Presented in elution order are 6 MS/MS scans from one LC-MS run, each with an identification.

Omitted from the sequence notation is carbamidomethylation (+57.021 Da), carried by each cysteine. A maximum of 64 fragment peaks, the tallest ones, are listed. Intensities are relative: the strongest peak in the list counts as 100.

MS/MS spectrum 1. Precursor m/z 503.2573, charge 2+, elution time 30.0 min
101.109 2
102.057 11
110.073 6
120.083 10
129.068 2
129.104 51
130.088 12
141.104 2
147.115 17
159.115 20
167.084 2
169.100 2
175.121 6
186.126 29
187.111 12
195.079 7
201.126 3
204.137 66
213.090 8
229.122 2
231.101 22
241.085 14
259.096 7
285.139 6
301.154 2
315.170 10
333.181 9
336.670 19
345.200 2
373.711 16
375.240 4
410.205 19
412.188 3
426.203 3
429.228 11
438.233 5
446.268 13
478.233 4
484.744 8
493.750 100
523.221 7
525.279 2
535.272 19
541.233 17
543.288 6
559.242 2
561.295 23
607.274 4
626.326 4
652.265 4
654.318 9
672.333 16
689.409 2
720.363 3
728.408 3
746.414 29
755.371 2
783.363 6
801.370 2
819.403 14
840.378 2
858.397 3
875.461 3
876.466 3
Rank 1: SVFHCVTR (high, 99%)
Share of listed intensity explained: 21%
Measured neutral mass: 1004.500 Da
Fragment matches:
101.109 2 none
102.057 11 none
110.073 6 imm. H
120.083 10 imm. F
129.068 2 none
129.104 51 none
130.088 12 none
141.104 2 none
147.115 17 none
159.115 20 a2
167.084 2 none
169.100 2 b2-H2O
175.121 6 y1
186.126 29 none
187.111 12 b2
195.079 7 none
201.126 3 none
204.137 66 none
213.090 8 none
229.122 2 none
231.101 22 none
241.085 14 none
259.096 7 none
285.139 6 none
301.154 2 none
315.170 10 none
333.181 9 none
336.670 19 y5^2
345.200 2 none
373.711 16 none
375.240 4 y3
410.205 19 y6^2
412.188 3 none
426.203 3 none
429.228 11 none
438.233 5 none
446.268 13 none
478.233 4 none
484.744 8 none
493.750 100 none
523.221 7 none
525.279 2 none
535.272 19 y4
541.233 17 none
543.288 6 none
559.242 2 none
561.295 23 none
607.274 4 none
626.326 4 none
652.265 4 none
654.318 9 y5-H2O
672.333 16 y5
689.409 2 none
720.363 3 none
728.408 3 none
746.414 29 none
755.371 2 none
783.363 6 none
801.370 2 none
819.403 14 y6
840.378 2 none
858.397 3 none
875.461 3 none
876.466 3 none

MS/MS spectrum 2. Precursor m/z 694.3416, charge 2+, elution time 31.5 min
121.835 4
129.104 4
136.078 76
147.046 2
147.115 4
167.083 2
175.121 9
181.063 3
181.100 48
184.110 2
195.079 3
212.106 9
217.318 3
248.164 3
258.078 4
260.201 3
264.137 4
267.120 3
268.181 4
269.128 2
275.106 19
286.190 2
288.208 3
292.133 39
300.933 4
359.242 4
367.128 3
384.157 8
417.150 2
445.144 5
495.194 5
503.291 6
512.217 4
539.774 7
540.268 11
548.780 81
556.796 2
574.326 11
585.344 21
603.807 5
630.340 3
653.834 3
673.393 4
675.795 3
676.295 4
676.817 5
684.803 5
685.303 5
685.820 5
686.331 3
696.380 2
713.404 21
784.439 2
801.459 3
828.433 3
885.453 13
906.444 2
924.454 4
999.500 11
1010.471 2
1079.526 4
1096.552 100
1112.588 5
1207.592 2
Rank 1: YQPNGDQPEAIR (high, 99%)
Share of listed intensity explained: 71%
Measured neutral mass: 1386.669 Da
Fragment matches:
121.835 4 none
129.104 4 none
136.078 76 imm. Y
147.046 2 none
147.115 4 none
167.083 2 none
175.121 9 y1
181.063 3 none
181.100 48 none
184.110 2 int(PN-CO)
195.079 3 none
212.106 9 int(PN)
217.318 3 none
248.164 3 none
258.078 4 none
260.201 3 none
264.137 4 a2
267.120 3 none
268.181 4 none
269.128 2 int(PNG)
275.106 19 b2-NH3
286.190 2 none
288.208 3 y2
292.133 39 b2
300.933 4 none
359.242 4 y3
367.128 3 none
384.157 8 int(PNGD)
417.150 2 none
445.144 5 none
495.194 5 none
503.291 6 none
512.217 4 int(PNGDQ)
539.774 7 y10-H2O^2
540.268 11 y10-NH3^2
548.780 81 y10^2
556.796 2 none
574.326 11 none
585.344 21 y5
603.807 5 y11-H2O^2
630.340 3 none
653.834 3 none
673.393 4 none
675.795 3 none
676.295 4 none
676.817 5 none
684.803 5 none
685.303 5 none
685.820 5 none
686.331 3 none
696.380 2 y6-NH3
713.404 21 y6
784.439 2 none
801.459 3 none
828.433 3 y7
885.453 13 y8
906.444 2 none
924.454 4 none
999.500 11 y9
1010.471 2 none
1079.526 4 y10-NH3
1096.552 100 y10
1112.588 5 none
1207.592 2 y11-NH3

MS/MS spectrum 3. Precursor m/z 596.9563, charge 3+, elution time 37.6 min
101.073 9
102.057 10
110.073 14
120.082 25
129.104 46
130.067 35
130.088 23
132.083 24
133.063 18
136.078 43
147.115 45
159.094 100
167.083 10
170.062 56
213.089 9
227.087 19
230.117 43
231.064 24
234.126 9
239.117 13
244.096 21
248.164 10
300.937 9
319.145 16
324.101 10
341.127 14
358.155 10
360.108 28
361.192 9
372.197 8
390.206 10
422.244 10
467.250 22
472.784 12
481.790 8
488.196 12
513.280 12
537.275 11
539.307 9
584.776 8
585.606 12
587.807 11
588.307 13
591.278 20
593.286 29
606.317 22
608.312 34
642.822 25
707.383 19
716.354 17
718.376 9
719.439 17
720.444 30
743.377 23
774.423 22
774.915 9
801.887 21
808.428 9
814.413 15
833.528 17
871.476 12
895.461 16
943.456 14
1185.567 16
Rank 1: WGNFVNQEAHGEATTK (high, 99%)
Share of listed intensity explained: 46%
Measured neutral mass: 1787.847 Da
Fragment matches:
101.073 9 imm. Q
102.057 10 imm. E
110.073 14 imm. H
120.082 25 imm. F
129.104 46 y1-H2O
130.067 35 none
130.088 23 y1-NH3
132.083 24 none
133.063 18 none
136.078 43 none
147.115 45 y1
159.094 100 imm. W
167.083 10 none
170.062 56 none
213.089 9 none
227.087 19 none
230.117 43 none
231.064 24 none
234.126 9 none
239.117 13 none
244.096 21 none
248.164 10 y2
300.937 9 none
319.145 16 int(GNF)
324.101 10 none
341.127 14 b3-NH3
358.155 10 b3
360.108 28 none
361.192 9 int(NFV)
372.197 8 y7^2
390.206 10 none
422.244 10 none
467.250 22 none
472.784 12 none
481.790 8 none
488.196 12 b4-NH3
513.280 12 none
537.275 11 none
539.307 9 none
584.776 8 y11-NH3^2
585.606 12 none
587.807 11 none
588.307 13 y6-H2O
591.278 20 precursor-NH3^3
593.286 29 y11^2
606.317 22 y6
608.312 34 none
642.822 25 y12^2
707.383 19 none
716.354 17 y13^2
718.376 9 none
719.439 17 none
720.444 30 none
743.377 23 y7
774.423 22 none
774.915 9 none
801.887 21 y15^2
808.428 9 none
814.413 15 y8
833.528 17 none
871.476 12 none
895.461 16 none
943.456 14 y9
1185.567 16 y11

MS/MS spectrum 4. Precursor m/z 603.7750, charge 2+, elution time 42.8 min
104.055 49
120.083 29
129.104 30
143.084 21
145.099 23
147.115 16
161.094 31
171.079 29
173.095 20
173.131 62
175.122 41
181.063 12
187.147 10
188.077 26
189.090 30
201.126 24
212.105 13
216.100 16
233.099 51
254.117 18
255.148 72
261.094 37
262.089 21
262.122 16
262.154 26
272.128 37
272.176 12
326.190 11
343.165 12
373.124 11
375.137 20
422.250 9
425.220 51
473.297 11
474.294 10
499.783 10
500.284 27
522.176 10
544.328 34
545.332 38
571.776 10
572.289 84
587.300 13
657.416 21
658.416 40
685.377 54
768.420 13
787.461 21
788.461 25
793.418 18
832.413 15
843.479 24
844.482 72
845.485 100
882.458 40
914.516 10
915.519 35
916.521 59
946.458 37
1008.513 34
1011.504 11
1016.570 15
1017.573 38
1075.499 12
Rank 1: MENM[+15.9949]LFYSR (high, 99%)
Share of listed intensity explained: 32%
Measured neutral mass: 1205.535 Da
Fragment matches:
104.055 49 imm. M
120.083 29 imm. F
129.104 30 none
143.084 21 none
145.099 23 none
147.115 16 none
161.094 31 none
171.079 29 none
173.095 20 none
173.131 62 none
175.122 41 y1
181.063 12 none
187.147 10 none
188.077 26 none
189.090 30 none
201.126 24 none
212.105 13 none
216.100 16 none
233.099 51 a2
254.117 18 none
255.148 72 none
261.094 37 b2
262.089 21 none
262.122 16 none
262.154 26 y2
272.128 37 none
272.176 12 none
326.190 11 none
343.165 12 none
373.124 11 none
375.137 20 b3
422.250 9 none
425.220 51 y3
473.297 11 none
474.294 10 none
499.783 10 none
500.284 27 none
522.176 10 b4
544.328 34 none
545.332 38 none
571.776 10 precursor-CH4SO^2
572.289 84 y4
587.300 13 none
657.416 21 none
658.416 40 none
685.377 54 y5
768.420 13 none
787.461 21 none
788.461 25 none
793.418 18 none
832.413 15 y6
843.479 24 none
844.482 72 none
845.485 100 none
882.458 40 y7-CH4SO
914.516 10 none
915.519 35 none
916.521 59 none
946.458 37 y7
1008.513 34 none
1011.504 11 y8-CH4SO
1016.570 15 none
1017.573 38 none
1075.499 12 y8
Likely interfering peptide: TSTAGEIANAIR (2+, m/z 602.33): 189.090 [b2]; 544.328 [y5]; 657.416 [y6]; 843.479 [y8]; 914.516 [y9]

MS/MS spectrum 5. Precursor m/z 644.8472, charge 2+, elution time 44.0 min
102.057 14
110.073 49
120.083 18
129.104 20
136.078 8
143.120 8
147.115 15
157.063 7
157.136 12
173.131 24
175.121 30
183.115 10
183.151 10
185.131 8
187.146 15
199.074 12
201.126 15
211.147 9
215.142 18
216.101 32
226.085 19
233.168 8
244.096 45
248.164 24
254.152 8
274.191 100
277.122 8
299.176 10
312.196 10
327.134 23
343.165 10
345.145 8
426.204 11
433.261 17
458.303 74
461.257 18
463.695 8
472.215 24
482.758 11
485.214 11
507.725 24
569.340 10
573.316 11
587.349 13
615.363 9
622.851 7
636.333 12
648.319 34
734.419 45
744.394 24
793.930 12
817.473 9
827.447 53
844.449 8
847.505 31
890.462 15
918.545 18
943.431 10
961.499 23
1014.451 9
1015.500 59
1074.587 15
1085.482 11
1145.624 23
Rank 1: RAEDIMALDVR (fairly high, 90%)
Share of listed intensity explained: 18%
Measured neutral mass: 1287.680 Da
Fragment matches:
102.057 14 imm. E
110.073 49 none
120.083 18 none
129.104 20 none
136.078 8 none
143.120 8 none
147.115 15 none
157.063 7 none
157.136 12 none
173.131 24 none
175.121 30 y1
183.115 10 none
183.151 10 none
185.131 8 none
187.146 15 none
199.074 12 none
201.126 15 none
211.147 9 none
215.142 18 none
216.101 32 none
226.085 19 none
233.168 8 none
244.096 45 none
248.164 24 none
254.152 8 none
274.191 100 y2
277.122 8 none
299.176 10 none
312.196 10 none
327.134 23 none
343.165 10 none
345.145 8 none
426.204 11 none
433.261 17 none
458.303 74 none
461.257 18 none
463.695 8 none
472.215 24 none
482.758 11 none
485.214 11 none
507.725 24 none
569.340 10 none
573.316 11 none
587.349 13 none
615.363 9 none
622.851 7 none
636.333 12 precursor-NH3^2
648.319 34 none
734.419 45 none
744.394 24 none
793.930 12 none
817.473 9 y7
827.447 53 none
844.449 8 none
847.505 31 none
890.462 15 none
918.545 18 none
943.431 10 none
961.499 23 none
1014.451 9 none
1015.500 59 b9
1074.587 15 none
1085.482 11 none
1145.624 23 none

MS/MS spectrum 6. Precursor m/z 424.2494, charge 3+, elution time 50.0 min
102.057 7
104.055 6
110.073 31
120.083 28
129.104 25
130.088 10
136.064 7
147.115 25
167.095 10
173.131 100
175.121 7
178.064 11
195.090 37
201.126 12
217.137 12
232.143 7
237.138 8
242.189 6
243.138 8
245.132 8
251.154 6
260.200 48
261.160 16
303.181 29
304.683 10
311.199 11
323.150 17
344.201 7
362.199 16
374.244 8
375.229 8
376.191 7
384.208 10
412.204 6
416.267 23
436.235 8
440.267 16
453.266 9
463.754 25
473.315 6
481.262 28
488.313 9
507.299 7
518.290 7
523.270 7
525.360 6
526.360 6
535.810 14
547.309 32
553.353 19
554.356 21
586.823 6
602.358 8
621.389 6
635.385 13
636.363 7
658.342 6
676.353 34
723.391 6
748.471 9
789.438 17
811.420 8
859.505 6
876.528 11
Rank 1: SLGHQIFLDLK (high, 99%)
Share of listed intensity explained: 43%
Measured neutral mass: 1269.726 Da
Fragment matches:
102.057 7 none
104.055 6 none
110.073 31 imm. H
120.083 28 imm. F
129.104 25 y1-H2O
130.088 10 y1-NH3
136.064 7 none
147.115 25 y1
167.095 10 none
173.131 100 a2
175.121 7 none
178.064 11 none
195.090 37 none
201.126 12 b2
217.137 12 none
232.143 7 none
237.138 8 none
242.189 6 y2-H2O
243.138 8 none
245.132 8 none
251.154 6 none
260.200 48 y2
261.160 16 none
303.181 29 none
304.683 10 none
311.199 11 none
323.150 17 int(GHQ)
344.201 7 none
362.199 16 none
374.244 8 none
375.229 8 y3
376.191 7 int(FLD)
384.208 10 none
412.204 6 none
416.267 23 none
436.235 8 int(LGHQ)
440.267 16 none
453.266 9 none
463.754 25 none
473.315 6 none
481.262 28 none
488.313 9 y4
507.299 7 y8^2
518.290 7 none
523.270 7 b5
525.360 6 none
526.360 6 none
535.810 14 y9^2
547.309 32 none
553.353 19 none
554.356 21 none
586.823 6 none
602.358 8 none
621.389 6 none
635.385 13 y5
636.363 7 none
658.342 6 none
676.353 34 none
723.391 6 none
748.471 9 y6
789.438 17 none
811.420 8 none
859.505 6 y7-NH3
876.528 11 y7
Likely interfering peptide: PFVHIEMLAGR (3+, m/z 423.90): 175.121 [y1]; 232.143 [y2]; 245.132 [b2]; 303.181 [y3]; 344.201 [b3]; 416.267 [y4]; 481.262 [b4]; 547.309 [y5]; 676.353 [y6]; 723.391 [b6]; 789.438 [y7]

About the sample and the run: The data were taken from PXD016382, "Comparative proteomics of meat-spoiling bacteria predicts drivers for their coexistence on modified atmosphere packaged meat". Experimental condition: material: bacterial cells; medium: meat simulation medium; time: exponential growth phase. The sample was digested using trypsin. The measurements used Q Exactive HF-X as the mass spectrometer and HCD for fragmentation.